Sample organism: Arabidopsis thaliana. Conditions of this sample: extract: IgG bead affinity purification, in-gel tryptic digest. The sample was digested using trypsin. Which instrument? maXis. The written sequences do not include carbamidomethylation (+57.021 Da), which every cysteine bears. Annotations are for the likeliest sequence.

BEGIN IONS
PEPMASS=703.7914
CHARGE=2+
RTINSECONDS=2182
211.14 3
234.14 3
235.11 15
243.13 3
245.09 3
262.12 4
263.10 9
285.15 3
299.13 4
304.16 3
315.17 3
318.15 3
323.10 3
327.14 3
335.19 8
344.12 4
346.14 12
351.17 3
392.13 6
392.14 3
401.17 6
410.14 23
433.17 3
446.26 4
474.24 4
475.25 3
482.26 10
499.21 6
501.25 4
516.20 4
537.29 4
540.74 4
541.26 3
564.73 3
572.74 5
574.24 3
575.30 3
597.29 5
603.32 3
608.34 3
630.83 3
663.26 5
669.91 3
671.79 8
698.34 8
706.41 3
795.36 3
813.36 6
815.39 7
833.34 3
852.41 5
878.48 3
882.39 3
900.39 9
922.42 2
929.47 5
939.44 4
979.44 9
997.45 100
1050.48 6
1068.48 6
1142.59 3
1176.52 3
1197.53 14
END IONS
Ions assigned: y(3) +STK (335.19), y(4) +F (482.26), y(5) +D (597.29), y(6) +T (698.34), y(7) +D (813.36), y(8) +S (900.39), y(9) +P (997.45), y(10)^2 +M[+15.9949] (572.74), b(2) +DF (263.10), b(3) +M[+15.9949] (410.14), y(7)-H2O (795.36), y(8)-H2O (882.39), y(9)-H2O (979.44), y(10)-CH4SO^2 (540.74), b(2)-H2O (245.09), b(3)-CH4SO (346.14), b(3)-H2O (392.13), a(2) (235.11), prec-CH4SO^2 (671.79), int(PSDT) (401.17), int(PSDTD) (516.20), int(PSDTDF) (663.26)
Sequences that fit:
  DFM[+15.9949]PSDTDFSTK [near certain, 99%]
PTMs: oxidation on M3
Theoretical neutral mass: 1405.5708 Da
Explained intensity: 63%
Bonds covered: 8 of 11
Stretches of unproven order: D1-F2, S10-K12